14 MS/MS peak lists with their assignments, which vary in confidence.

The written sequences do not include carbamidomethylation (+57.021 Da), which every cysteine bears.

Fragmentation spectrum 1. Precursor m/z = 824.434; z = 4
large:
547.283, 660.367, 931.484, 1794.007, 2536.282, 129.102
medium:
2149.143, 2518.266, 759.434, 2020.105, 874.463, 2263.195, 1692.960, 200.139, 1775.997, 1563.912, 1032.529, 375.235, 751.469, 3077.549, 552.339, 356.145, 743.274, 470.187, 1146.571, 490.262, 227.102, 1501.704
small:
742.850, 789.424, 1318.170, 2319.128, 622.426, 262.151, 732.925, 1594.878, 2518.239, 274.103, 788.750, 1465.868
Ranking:
1. AKPVLLEPIM(ox)KVEVETPEENTGDVIGDLSR, 98%
Calculated monoisotopic mass: 3293.7065 Da | Share of listed intensity explained: 90% | Bond coverage: 18 of 29 | Taxon: Escherichia coli | Measured neutral mass: 3293.707 Da | Order not shown by the fragments: A1-K2, P3-L6, P8-E13, P17-E18, S29-R30
Fragment ions: b2 = 200.139 | internal EP = 227.102 | y2 = 262.151 | internal TGD = 274.103 | internal PEE = 356.145 | y3 = 375.235 | internal PEEN = 470.187 | y4 = 490.262 | y5 = 547.283 | internal PVLLE = 552.339 | b6 = 622.426 | y6 = 660.367 | b13 2+ = 732.925 | y14-NH3 2+ = 742.850 | b7 = 751.469 | y7 = 759.434 | b21 3+ = 788.750 | y8 = 874.463 | y9 = 931.484 | y10 = 1032.529 | y11 = 1146.571 | b24 2+ = 1318.170 | y14 = 1501.704 | b14 = 1563.912 | b15 = 1692.960 | b16-H2O = 1775.997 | b16 = 1794.007 | b18 = 2020.105 | b19 = 2149.143 | b20 = 2263.195 | b23-H2O = 2518.266 | b23 = 2536.282 | y28-H2O = 3077.549

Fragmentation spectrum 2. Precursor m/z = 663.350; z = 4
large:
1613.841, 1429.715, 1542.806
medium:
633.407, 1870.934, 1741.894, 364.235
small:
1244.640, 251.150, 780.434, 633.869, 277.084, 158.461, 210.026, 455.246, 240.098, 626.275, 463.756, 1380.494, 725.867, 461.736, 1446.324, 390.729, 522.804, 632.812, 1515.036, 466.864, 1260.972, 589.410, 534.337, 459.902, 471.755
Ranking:
1. LHILGVM(ox)EQAINAPRGDISEFAPR, 90%
Calculated monoisotopic mass: 2649.3697 Da | Share of listed intensity explained: 87% | Bond coverage: 10 of 23 | Taxon: Escherichia coli | Measured neutral mass: 2649.371 Da | Order not shown by the fragments: L1-H2, L4-G5, N12-A13, P14-R24
Fragment ions: b2 = 251.150 | internal M(ox)E = 277.084 | b3 = 364.235 | b7 2+ = 390.729 | b8 2+ = 455.246 | b5 = 534.337 | b6 = 633.407 | b7 = 780.434 | y11 = 1244.640 | y13 = 1429.715 | y14 = 1542.806 | y15 = 1613.841 | y16 = 1741.894 | y17 = 1870.934

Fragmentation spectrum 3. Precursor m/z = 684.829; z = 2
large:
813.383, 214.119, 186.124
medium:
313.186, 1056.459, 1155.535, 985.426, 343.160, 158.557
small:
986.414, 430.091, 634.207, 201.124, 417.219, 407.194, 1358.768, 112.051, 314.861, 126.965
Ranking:
1. NVVAGDPSPDGQGR, 90%
Calculated monoisotopic mass: 1367.6430 Da | Share of listed intensity explained: 87% | Bond coverage: 5 of 13 | Taxon: Escherichia coli | Measured neutral mass: 1367.643 Da | Order not shown by the fragments: N1-V2, G5-D6, P7-D10, G11-R14
Fragment ions: a2 = 186.124 | b2 = 214.119 | b3 = 313.186 | internal VAGD = 343.160 | y8 2+ = 407.194 | y4 = 417.219 | y8 = 813.383 | y10 = 985.426 | y11 = 1056.459 | y12 = 1155.535

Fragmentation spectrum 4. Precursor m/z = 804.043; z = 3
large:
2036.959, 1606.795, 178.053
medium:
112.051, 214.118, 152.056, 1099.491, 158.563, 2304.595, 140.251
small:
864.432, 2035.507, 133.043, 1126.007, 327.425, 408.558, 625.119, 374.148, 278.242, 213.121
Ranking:
1. VNCPPDQRDALNQAADDLNQR, 60%
Measured neutral mass: 2409.107 Da
Fragment ions: imm(C(cam)) = 133.043 | b2 = 214.118 | b3 = 374.148 | y15 2+ = 864.432 | y18 = 2036.959

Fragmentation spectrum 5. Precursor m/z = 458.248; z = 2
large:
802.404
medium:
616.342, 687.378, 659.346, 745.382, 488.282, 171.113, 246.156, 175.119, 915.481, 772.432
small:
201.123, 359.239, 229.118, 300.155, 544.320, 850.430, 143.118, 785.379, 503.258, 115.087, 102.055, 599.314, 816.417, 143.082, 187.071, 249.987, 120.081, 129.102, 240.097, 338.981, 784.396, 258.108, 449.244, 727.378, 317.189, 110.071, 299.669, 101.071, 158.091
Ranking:
1. IGEQELAR, 99%
Calculated monoisotopic mass: 914.4821 Da | Share of listed intensity explained: 69% | Bond coverage: 7 of 7 | Taxon: Escherichia coli | Measured neutral mass: 914.481 Da | Order not shown by the fragments: none
Fragment ions: imm(Q) = 101.071 | imm(E) = 102.055 | a2 = 143.118 | y1-NH3 = 158.091 | b2 = 171.113 | y1 = 175.119 | internal GE = 187.071 | internal EQ-H2O = 240.097 | y2 = 246.156 | internal EQ = 258.108 | y5-H2O 2+ = 299.669 | b3 = 300.155 | y3 = 359.239 | p-H2O 2+ = 449.244 | y4 = 488.282 | y5-NH3 = 599.314 | y5 = 616.342 | y6-H2O = 727.378 | y6 = 745.382 | y7-H2O = 784.396 | y7-NH3 = 785.379 | y7 = 802.404

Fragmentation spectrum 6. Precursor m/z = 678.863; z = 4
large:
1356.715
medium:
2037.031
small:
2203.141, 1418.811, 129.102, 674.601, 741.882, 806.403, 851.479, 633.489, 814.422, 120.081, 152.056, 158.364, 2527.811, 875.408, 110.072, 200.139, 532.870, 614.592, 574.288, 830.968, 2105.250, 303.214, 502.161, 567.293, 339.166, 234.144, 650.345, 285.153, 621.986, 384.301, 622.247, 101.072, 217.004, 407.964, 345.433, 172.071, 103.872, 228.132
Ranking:
1. RKPERSDLSADINEHLIVELYSK, 60%
Measured neutral mass: 2711.423 Da
Fragment ions: imm(H) = 110.072 | y1-H2O = 129.102 | y2 = 234.144 | p-NH3 4+ = 674.601 | b13 2+ = 741.882 | b14 2+ = 806.403 | y7 = 851.479 | p 2+ = 1356.715 | b19 = 2203.141

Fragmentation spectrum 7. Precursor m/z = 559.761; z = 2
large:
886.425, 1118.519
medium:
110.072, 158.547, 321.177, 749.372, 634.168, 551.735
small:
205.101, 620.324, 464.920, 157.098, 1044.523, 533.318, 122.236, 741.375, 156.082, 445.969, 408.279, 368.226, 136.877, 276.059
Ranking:
1. TMHEIADSSK, 90%
Calculated monoisotopic mass: 1117.5074 Da | Share of listed intensity explained: 72% | Bond coverage: 4 of 9 | Taxon: Escherichia coli | Measured neutral mass: 1117.507 Da | Order not shown by the fragments: T1-M2, I5-D7, S8-K10
Fragment ions: imm(H) = 110.072 | a2 = 205.101 | y3 = 321.177 | y6 = 620.324 | y7 = 749.372 | y8 = 886.425 | p = 1118.519

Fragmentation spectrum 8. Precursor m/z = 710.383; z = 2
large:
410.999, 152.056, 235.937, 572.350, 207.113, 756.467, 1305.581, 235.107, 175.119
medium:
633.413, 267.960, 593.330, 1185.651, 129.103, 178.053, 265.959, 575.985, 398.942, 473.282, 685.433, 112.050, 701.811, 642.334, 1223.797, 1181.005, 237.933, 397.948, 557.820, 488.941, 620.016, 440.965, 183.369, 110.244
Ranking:
1. AYADDKAIVGGIAR, 99%
Calculated monoisotopic mass: 1418.7518 Da | Share of listed intensity explained: 34% | Bond coverage: 7 of 13 | Taxon: Escherichia coli | Measured neutral mass: 1418.751 Da | Order not shown by the fragments: A1-Y2, D4-K6, G10-A13
Fragment ions: y1 = 175.119 | a2 = 207.113 | b2 = 235.107 | y5 = 473.282 | y11 2+ = 557.820 | y6 = 572.350 | y12 2+ = 593.330 | y7 = 685.433 | y8 = 756.467 | y12 = 1185.651

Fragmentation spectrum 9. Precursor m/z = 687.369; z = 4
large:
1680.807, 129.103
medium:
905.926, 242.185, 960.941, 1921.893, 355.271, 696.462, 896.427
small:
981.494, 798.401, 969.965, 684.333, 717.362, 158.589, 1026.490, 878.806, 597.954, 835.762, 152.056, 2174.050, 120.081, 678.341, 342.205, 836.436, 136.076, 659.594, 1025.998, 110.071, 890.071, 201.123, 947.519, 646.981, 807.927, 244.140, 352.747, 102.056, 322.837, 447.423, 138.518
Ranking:
1. LKILEVLQEPDNHHVSAEDLYKR, 90%
Calculated monoisotopic mass: 2745.4450 Da | Share of listed intensity explained: 59% | Bond coverage: 6 of 22 | Taxon: Escherichia coli | Measured neutral mass: 2745.447 Da | Order not shown by the fragments: L1-K2, L4-E5, L7-E9, P10-V15, S16-R23
Fragment ions: imm(E) = 102.056 | imm(H) = 110.071 | imm(Y) = 136.076 | b2 = 242.185 | internal LEV = 342.205 | b3 = 355.271 | y17 3+ = 684.333 | b6 = 696.462 | y18 3+ = 717.362 | y21 3+ = 835.762 | y15-H2O 2+ = 896.427 | y16-NH3 2+ = 960.941 | y8 = 981.494 | y17 2+ = 1025.998 | y14 = 1680.807

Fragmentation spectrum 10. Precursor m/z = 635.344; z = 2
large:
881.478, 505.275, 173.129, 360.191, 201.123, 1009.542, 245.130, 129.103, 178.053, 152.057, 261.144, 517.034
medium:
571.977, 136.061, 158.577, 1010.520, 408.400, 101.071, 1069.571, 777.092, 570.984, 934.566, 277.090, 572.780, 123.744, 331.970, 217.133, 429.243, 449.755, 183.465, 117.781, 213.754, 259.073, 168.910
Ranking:
1. VTPRGELQQLE, 90%
Calculated monoisotopic mass: 1268.6725 Da | Share of listed intensity explained: 43% | Bond coverage: 3 of 10 | Taxon: Escherichia coli | Measured neutral mass: 1268.673 Da | Order not shown by the fragments: V1-T2, P3-Q8, L10-E11
Fragment ions: imm(Q) = 101.071 | a2 = 173.129 | b2 = 201.123 | y2 = 261.144 | b9 2+ = 505.275 | b8 = 881.478 | b9 = 1009.542 | y9 = 1069.571

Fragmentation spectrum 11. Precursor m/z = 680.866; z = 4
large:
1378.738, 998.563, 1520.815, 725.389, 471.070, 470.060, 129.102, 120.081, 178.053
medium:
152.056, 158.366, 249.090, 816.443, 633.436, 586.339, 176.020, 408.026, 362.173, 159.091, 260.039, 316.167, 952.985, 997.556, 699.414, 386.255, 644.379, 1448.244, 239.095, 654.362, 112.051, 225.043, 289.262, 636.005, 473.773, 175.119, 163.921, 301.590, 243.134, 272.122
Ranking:
1. LKSTWVTPSAEAAAEVNAHLTAPLSR, 90%
Calculated monoisotopic mass: 2719.4293 Da | Share of listed intensity explained: 32% | Bond coverage: 7 of 25 | Taxon: Escherichia coli | Measured neutral mass: 2719.435 Da | Order not shown by the fragments: L1-T7, P8-E11, E15-L20, T21-S25
Fragment ions: imm(W) = 159.091 | y1 = 175.119 | internal AEA = 272.122 | y6 = 644.379 | y12 2+ = 654.362 | y14 2+ = 725.389 | y16-H2O 2+ = 816.443 | y19 2+ = 952.985 | y13 = 1378.738 | y15 = 1520.815

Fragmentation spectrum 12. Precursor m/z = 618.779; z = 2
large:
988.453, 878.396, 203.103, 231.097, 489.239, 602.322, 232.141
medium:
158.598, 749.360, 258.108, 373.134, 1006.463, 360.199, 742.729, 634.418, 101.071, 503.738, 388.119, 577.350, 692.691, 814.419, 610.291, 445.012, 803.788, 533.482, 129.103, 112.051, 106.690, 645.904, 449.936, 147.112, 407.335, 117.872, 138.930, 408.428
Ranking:
1. TEQEM(ox)LEQGR, 99%
Calculated monoisotopic mass: 1235.5452 Da | Share of listed intensity explained: 65% | Bond coverage: 7 of 9 | Taxon: Escherichia coli | Measured neutral mass: 1235.543 Da | Order not shown by the fragments: T1-E2, G9-R10
Fragment ions: imm(Q) = 101.071 | a2 = 203.103 | b2 = 231.097 | y2 = 232.141 | internal EQ = 258.108 | y3 = 360.199 | y4 = 489.239 | y8 2+ = 503.738 | y5 = 602.322 | y6 = 749.360 | y7 = 878.396 | y8-H2O = 988.453 | y8 = 1006.463

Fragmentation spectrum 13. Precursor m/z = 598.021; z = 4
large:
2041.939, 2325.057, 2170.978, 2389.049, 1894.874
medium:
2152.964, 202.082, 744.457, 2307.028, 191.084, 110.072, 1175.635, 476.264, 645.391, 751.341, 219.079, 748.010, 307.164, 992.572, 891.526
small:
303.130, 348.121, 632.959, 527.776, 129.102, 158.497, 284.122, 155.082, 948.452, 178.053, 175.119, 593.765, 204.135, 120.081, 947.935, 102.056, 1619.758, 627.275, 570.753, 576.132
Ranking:
1. M(ox)AEFGSCHRNEPSGSLHGLMR, 90%
Calculated monoisotopic mass: 2388.0522 Da | Share of listed intensity explained: 61% | Bond coverage: 8 of 20 | Taxon: Escherichia coli | Measured neutral mass: 2388.055 Da | Order not shown by the fragments: G5-E11, P12-L16, G18-M20
Fragment ions: imm(E) = 102.056 | imm(H) = 110.072 | imm(F) = 120.081 | b2-CH4SO = 155.082 | y1 = 175.119 | a2 = 191.084 | b2 = 219.079 | b3-CH4SO = 284.122 | y5 2+ = 307.164 | b3 = 348.121 | y4 = 476.264 | y10 2+ = 527.776 | p-NH3 4+ = 593.765 | y20 3+ = 748.010 | y17 2+ = 947.935 | y17 = 1894.874 | y18 = 2041.939 | y19-H2O = 2152.964 | y19 = 2170.978 | p = 2389.049

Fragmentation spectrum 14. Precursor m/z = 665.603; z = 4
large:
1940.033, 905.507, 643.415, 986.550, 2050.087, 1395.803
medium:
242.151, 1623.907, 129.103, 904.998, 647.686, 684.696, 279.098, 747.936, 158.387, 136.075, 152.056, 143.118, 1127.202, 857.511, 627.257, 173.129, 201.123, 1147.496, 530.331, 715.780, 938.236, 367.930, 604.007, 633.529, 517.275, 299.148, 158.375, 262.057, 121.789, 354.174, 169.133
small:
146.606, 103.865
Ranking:
1. VTDYLQMGQEVPVKVLEVDRQGR, 90%
Calculated monoisotopic mass: 2658.3799 Da | Share of listed intensity explained: 37% | Bond coverage: 6 of 22 | Taxon: Escherichia coli | Measured neutral mass: 2658.383 Da | Order not shown by the fragments: V1-T2, D3-Q6, G8-Q9, P12-R23
Fragment ions: imm(Y) = 136.075 | a2 = 173.129 | b2 = 201.123 | y13 2+ = 747.936 | y16 2+ = 904.998 | b10-H2O = 1147.496 | y12 = 1395.803 | y14 = 1623.907 | y17 = 1940.033 | y18-H2O = 2050.087

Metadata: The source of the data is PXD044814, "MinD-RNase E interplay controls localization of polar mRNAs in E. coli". Sample species: Escherichia coli. The digest was prepared with trypsin. Acquisition instrument: Q Exactive Plus. Multiply charged fragments may be listed at their singly charged m/z, since the data were charge-deconvoluted.